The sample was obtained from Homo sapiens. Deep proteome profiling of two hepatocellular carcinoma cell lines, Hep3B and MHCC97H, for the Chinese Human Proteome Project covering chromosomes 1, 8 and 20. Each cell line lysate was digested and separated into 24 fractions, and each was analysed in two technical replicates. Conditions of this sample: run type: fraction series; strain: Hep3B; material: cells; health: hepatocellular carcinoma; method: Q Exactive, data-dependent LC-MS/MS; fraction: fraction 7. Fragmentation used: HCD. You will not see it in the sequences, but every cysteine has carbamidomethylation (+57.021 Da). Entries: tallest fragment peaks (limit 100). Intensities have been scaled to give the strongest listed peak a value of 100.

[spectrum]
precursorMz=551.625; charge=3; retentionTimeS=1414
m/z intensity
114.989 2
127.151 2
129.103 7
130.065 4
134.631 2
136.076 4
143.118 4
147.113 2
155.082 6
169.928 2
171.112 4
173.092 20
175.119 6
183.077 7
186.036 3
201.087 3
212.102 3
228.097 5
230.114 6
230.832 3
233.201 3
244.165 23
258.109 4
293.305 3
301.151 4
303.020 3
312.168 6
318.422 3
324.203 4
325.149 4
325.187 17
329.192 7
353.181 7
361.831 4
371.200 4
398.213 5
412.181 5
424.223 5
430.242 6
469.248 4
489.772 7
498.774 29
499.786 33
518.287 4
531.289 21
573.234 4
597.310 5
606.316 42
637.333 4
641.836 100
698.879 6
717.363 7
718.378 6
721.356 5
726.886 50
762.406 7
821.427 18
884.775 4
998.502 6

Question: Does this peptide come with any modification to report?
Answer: None.

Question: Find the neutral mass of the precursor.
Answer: Mass (neutral) 1651.853 Da, computed as (m/z − 1.00728) × 3.

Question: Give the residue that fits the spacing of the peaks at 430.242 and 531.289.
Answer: The gap equals 101.047 and corresponds to threonine (T), which has a residue mass of 101.048.

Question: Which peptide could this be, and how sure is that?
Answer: EAGLAGRPSPWTTPGR
Posterior probability: 0.90
Competing matches: none close

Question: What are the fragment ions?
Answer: [(175.119, "y1"), (329.192, "y3"), (430.242, "y4"), (531.289, "y5"), (717.363, "y6"), (998.502, "y9"), (606.316, "y11++"), (641.836, "y12++"), (726.886, "y14++"), (762.406, "y15++"), (201.087, "b2"), (258.109, "b3"), (312.168, "y3-NH3"), (597.310, "y11-H2O++"), (718.378, "y14-NH3++"), (183.077, "b2-H2O"), (353.181, "b4-H2O"), (424.223, "b5-H2O"), (637.333, "b7-H2O"), (821.427, "b9-H2O"), (173.092, "a2"), (230.114, "a3"), (143.118, "int. GL-CO"), (155.082, "int. PG"), (171.112, "int. GL"), (398.213, "int. GRPS")]

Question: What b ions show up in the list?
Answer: b2 and b3.

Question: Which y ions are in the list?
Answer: y1, y3, y4, y5, y6, y9, y11, y12, y14 and y15.

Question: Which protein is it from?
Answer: Filamin-binding LIM protein 1 (FBLIM1, Q8WUP2), residues 53 to 68.

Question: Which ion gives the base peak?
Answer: At m/z 641.836: y12++, corresponding to the last 12 residues (AGRPSPWTTPGR), charge 2+.